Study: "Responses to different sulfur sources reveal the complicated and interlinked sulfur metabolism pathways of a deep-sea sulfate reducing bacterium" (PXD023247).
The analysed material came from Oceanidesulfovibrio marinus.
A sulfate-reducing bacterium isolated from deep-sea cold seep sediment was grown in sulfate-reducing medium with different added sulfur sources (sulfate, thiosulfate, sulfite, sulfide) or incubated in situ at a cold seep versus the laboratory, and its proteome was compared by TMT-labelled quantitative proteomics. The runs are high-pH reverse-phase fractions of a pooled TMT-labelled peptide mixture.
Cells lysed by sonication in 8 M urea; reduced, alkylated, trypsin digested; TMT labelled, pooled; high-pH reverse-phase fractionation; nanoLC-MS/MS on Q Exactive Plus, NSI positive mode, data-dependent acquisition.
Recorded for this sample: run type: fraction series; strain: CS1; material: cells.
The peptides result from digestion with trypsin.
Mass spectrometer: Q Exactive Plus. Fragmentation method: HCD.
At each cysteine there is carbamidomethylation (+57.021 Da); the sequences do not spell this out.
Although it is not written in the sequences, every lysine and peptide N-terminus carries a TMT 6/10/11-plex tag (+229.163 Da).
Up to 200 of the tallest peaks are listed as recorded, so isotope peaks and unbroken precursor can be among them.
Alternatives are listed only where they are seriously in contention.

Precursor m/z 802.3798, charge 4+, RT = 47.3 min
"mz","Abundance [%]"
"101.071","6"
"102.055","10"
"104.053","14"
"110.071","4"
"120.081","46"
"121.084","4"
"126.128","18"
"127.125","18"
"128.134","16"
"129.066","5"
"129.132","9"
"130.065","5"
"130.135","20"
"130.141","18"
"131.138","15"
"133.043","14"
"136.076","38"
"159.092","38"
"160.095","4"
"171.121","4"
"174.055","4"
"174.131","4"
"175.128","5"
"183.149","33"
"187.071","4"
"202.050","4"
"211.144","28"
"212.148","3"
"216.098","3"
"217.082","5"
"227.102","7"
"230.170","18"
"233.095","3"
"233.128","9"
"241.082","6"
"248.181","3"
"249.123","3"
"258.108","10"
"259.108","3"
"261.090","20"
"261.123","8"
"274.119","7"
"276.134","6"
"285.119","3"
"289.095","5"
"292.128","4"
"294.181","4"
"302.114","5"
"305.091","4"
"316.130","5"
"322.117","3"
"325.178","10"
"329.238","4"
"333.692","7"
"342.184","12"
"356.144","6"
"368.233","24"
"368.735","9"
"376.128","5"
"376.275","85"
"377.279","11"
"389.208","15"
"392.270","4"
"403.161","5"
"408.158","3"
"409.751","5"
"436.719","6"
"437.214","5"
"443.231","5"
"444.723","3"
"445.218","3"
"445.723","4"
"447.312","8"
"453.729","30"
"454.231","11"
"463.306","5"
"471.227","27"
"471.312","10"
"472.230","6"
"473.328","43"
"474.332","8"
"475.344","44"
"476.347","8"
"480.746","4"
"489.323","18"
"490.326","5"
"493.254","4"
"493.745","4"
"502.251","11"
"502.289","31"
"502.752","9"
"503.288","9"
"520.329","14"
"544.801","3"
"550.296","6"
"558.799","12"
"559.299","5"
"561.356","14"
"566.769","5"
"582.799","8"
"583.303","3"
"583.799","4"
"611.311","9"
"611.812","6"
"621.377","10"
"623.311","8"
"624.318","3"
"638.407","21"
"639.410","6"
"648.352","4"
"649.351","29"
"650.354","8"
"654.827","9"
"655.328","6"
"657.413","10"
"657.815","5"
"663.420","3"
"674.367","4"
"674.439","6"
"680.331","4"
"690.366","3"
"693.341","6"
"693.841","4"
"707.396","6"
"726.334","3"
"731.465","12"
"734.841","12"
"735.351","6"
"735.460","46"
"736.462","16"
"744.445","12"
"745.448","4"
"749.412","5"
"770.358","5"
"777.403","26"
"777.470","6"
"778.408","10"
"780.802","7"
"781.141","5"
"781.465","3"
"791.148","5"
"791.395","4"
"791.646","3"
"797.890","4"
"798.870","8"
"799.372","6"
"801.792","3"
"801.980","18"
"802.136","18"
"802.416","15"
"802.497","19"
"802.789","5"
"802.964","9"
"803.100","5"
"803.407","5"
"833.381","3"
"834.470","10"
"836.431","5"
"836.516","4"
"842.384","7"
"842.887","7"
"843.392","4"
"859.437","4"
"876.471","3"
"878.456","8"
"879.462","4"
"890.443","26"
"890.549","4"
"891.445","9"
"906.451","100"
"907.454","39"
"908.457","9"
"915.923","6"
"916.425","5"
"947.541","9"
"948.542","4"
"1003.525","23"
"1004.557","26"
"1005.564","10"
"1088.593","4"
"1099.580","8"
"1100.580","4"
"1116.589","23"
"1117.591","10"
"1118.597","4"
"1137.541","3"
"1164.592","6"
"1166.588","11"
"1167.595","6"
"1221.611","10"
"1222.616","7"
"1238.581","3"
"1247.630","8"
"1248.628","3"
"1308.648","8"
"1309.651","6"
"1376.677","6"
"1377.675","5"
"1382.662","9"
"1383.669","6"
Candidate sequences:
* GSQFQEPLMEFSGACSGCGET[Dehydrated]PYVK (80%)
* GSQFQEPLMEFSGACSGCGE[Dehydrated]TPYVK (10%)
Protein: Pyruvate:ferredoxin oxidoreductase (nifJ, A0ABX6NC80)
Residues: 795-819
Organism: Oceanidesulfovibrio marinus
Ion assignments (first sequence):
906.451,b6
376.275,y1
120.081,imm. F
735.460,y4
475.344,y2
907.454,b6 M+1
136.076,imm. Y
183.149,int PL-CO
649.351,b4
211.144,int PL
471.227,int EPLM
1004.557,y7
777.403,b5
368.233,y4++
1116.589,b8
638.407,y3
130.135,reporter ion
261.090,int ME
130.141,reporter ion
127.125,reporter ion
230.170,whole tag
126.128,reporter ion
128.134,reporter ion
736.462,y4 M+1
131.138,reporter ion
133.043,imm. C(cam)
104.053,imm. M
342.184,int PLM
734.841,y11++
377.279,y1 M+1
1005.564,y7 M+1
1117.591,b8 M+1
1221.611,y9
778.408,b5 M+1
258.108,int QE
102.055,imm. E
621.377,y3-NH3
654.827,y10++
947.541,y6
233.128,int PY-CO
368.735,y4++ M+1
908.457,b6 M+2
129.132,reporter ion
611.311,y9++
878.456,a6
1308.648,y10
476.347,y2 M+1
798.870,y13++
650.354,b4 M+1
1247.630,b9
582.799,y8++
261.123,int PY
227.102,int EP
842.384,y14++
1222.616,y9 M+1
274.119,int FSG-H2O
842.887,y14++ M+1
799.372,y13++ M+1
276.134,int QF
101.071,imm. Q
655.328,y10++ M+1
472.230,int EPLM M+1
1164.592,y8
1309.651,y10 M+1
639.410,y3 M+1
1376.677,b10
915.923,y15++
611.812,y9++ M+1
1377.675,b10 M+1
376.128,int SGAC
749.412,a5
129.066,int GA
916.425,y15++ M+1
770.358,y12++
443.231,int T[Dehydrated]PYV
289.095,int GAC
409.751,y5++
305.091,int CSG
292.128,int FSG
187.071,int GE
1118.597,b8 M+2
879.462,a6 M+1
948.542,y6 M+1
1088.593,a8
843.392,y14++ M+2
121.084,imm. F M+1
233.095,int ME-CO
408.158,int MEF
212.148,int PL M+1
1248.628,b9 M+1
726.334,y11-NH3++
833.381,y14-H2O++
583.303,y8++ M+1
216.098,int SQ